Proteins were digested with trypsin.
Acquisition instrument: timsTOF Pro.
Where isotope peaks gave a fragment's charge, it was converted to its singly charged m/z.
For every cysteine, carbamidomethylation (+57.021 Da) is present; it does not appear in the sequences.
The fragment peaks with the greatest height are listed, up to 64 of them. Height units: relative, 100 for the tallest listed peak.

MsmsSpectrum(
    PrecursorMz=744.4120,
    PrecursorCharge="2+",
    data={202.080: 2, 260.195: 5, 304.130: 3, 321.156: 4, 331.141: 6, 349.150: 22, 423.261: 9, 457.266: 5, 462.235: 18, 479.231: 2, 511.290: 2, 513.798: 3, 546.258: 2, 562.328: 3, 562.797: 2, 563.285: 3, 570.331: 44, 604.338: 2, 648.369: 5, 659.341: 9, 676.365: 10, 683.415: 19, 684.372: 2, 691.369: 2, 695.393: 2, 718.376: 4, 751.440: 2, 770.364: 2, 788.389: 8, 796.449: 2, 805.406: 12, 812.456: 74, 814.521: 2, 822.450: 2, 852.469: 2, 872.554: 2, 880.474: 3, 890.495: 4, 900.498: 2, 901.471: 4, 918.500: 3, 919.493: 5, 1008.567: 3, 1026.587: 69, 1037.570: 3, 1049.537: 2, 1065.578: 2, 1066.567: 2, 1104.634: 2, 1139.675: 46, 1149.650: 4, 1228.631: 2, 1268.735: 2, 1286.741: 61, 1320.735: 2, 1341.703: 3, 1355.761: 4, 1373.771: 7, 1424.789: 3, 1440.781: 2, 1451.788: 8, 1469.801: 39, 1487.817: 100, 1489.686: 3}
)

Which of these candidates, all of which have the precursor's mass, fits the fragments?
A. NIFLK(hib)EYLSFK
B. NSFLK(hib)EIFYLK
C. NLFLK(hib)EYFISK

(B)
b and y ions that find a matching peak: 2 for A, 19 for B and 2 for C.

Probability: 90%
Labelled peaks: {"202.08": "b2", "260.20": "y2", "321.16": "a3", "331.14": "b3-18", "349.15": "b3", "423.26": "y3", "457.27": "int LK(hib)E", "462.24": "b4", "513.80": "y7^2+", "562.33": "int SFLK(hib)", "570.33": "y4", "604.34": "int FLK(hib)E", "648.37": "a5", "659.34": "b5-17", "676.37": "b5", "683.42": "y5", "788.39": "b6-17", "805.41": "b6", "812.46": "y6", "890.50": "a7", "901.47": "b7-17", "918.50": "b7", "1008.57": "y7-18", "1026.59": "y7", "1037.57": "a8", "1065.58": "b8", "1139.68": "y8", "1228.63": "b9", "1268.74": "y9-18", "1286.74": "y9", "1341.70": "b10", "1355.76": "y10-18", "1373.77": "y10", "1487.82": "precursor"}